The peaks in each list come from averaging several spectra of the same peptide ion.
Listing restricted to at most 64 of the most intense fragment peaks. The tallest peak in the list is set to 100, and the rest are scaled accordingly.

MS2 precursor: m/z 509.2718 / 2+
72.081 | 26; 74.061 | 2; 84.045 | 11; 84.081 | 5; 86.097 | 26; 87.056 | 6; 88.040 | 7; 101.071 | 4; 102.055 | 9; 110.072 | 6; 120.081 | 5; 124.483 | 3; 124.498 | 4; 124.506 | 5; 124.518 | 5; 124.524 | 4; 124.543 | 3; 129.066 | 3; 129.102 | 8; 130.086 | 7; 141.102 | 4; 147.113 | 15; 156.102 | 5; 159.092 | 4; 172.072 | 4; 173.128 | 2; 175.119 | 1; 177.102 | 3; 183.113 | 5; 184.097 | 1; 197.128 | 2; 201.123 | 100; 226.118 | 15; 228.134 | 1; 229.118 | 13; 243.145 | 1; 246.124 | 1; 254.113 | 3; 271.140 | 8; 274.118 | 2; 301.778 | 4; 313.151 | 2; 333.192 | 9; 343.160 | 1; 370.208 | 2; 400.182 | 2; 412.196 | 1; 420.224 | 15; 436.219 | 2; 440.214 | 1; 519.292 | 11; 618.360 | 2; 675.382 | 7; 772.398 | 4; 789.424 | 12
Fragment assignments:
* 72.081 = V immonium
* 84.081 = K-17 immonium
* 86.097 = L/I immonium
* 87.056 = N immonium
* 88.040 = a_1
* 129.102 = y_1-18
* 130.086 = y_1-17
* 147.113 = y_1
* 159.092 = W immonium
* 172.072 = int. NG
* 201.123 = a_2
* 228.134 = int. IN
* 229.118 = b_2
* 246.124 = int. SW-28
* 271.140 = int. NGV
* 274.118 = int. SW
* 333.192 = y_2
* 343.160 = b_3
* 370.208 = int. NGVV
* 400.182 = b_4
* 420.224 = y_3
* 519.292 = y_4
* 618.360 = y_5
* 675.382 = y_6
* 772.398 = y_7-17
* 789.424 = y_7
Putative peptide: DINGVVSWK 0.99
Formula: C46H72N12O14
Calculated mass: 1016.5291 Da
Share of listed intensity explained: 72%
Order not fixed by the main ion series: D1-I2

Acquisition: Sample source (organism): Escherichia coli. Precursors were fragmented using HCD.